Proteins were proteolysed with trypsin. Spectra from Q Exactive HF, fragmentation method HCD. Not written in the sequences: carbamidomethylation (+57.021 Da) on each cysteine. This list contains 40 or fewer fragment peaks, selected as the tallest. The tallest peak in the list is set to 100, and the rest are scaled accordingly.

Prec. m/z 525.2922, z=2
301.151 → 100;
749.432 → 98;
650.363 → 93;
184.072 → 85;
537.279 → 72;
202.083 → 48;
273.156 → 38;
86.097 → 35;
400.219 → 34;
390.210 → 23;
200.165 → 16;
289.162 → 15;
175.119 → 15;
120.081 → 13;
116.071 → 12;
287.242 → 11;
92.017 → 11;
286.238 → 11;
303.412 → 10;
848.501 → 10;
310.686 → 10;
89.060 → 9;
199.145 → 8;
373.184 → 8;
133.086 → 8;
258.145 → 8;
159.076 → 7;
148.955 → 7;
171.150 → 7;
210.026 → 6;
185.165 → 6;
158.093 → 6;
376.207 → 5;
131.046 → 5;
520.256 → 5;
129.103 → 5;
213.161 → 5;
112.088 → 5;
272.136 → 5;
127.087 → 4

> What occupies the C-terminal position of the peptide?
That is arginine (R).

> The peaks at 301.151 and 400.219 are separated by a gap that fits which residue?
Gap 99.068: valine (V), residue mass 99.068.

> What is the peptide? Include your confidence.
{"(+43.01)-SAVVLFTGGR": 0.90}

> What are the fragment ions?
{"175.119": "y(1)", "289.162": "y(3)", "390.210": "y(4)", "537.279": "y(5)", "650.363": "y(6)", "749.432": "y(7)", "848.501": "y(8)", "131.046": "b(1)", "202.083": "b(2)", "301.151": "b(3)", "400.219": "b(4)", "158.093": "y(1)-NH3", "272.136": "y(3)-NH3", "373.184": "y(4)-NH3", "520.256": "y(5)-NH3", "184.072": "b(2)-H2O", "273.156": "a(3)", "159.076": "internal TG", "171.150": "internal VV-CO", "185.165": "internal VL-CO", "199.145": "internal VV", "213.161": "internal VL", "86.097": "immonium L/I", "112.088": "immonium R-NH3", "120.081": "immonium F"}